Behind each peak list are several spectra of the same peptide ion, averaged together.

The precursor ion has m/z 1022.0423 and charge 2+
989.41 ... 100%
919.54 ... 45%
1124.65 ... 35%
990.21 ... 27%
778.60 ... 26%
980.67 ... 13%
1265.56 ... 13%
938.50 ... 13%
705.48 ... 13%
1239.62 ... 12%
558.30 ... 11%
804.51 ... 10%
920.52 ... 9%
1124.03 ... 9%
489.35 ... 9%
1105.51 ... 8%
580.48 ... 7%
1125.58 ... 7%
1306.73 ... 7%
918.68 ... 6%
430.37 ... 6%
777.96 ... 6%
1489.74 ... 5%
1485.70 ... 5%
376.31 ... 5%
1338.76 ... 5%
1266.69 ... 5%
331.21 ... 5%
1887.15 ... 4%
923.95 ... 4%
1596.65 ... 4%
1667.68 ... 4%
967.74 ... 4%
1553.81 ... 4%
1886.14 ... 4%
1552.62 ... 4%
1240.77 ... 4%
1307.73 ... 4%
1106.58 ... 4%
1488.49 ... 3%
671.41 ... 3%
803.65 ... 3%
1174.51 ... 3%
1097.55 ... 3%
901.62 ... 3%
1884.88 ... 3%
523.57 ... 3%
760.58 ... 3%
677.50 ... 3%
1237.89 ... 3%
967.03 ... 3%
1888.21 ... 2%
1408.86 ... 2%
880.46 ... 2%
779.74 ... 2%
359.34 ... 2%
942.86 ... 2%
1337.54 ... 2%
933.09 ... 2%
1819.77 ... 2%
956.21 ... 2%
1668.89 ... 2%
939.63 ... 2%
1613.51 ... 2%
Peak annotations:
* 331.21 = b1
* 359.34 = y1-NH3
* 376.31 = y1
* 430.37 = b2
* 523.57 = y2
* 558.30 = b3
* 580.48 = y3
* 677.50 = a4
* 705.48 = b4
* 760.58 = y5-H2O
* 778.60 = y5
* 779.74 = y5 isotope
* 804.51 = b5
* 901.62 = b6-H2O
* 919.54 = b6
* 920.52 = b6 isotope
* 938.50 = y6
* 939.63 = y6 isotope
* 1105.51 = b7
* 1124.65 = y7
* 1125.58 = y7 isotope
* 1239.62 = y8
* 1240.77 = y8 isotope
* 1265.56 = b8
* 1266.69 = b8 isotope
* 1338.76 = y9
* 1485.70 = y10
* 1596.65 = y11-NH3
* 1667.68 = b12
Best match: (+229.16)-TVQFVDWC(+57.02)PTGFK(+229.16), 99%
Formula: C90[13C]8H145N19[15N]2O24S | Monoisotopic mass: 2042.0701 Da

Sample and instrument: Species of origin: Zea mays. Fragment ions were generated by CID. Fragments were measured at unit resolution, so match them within 0.5 m/z.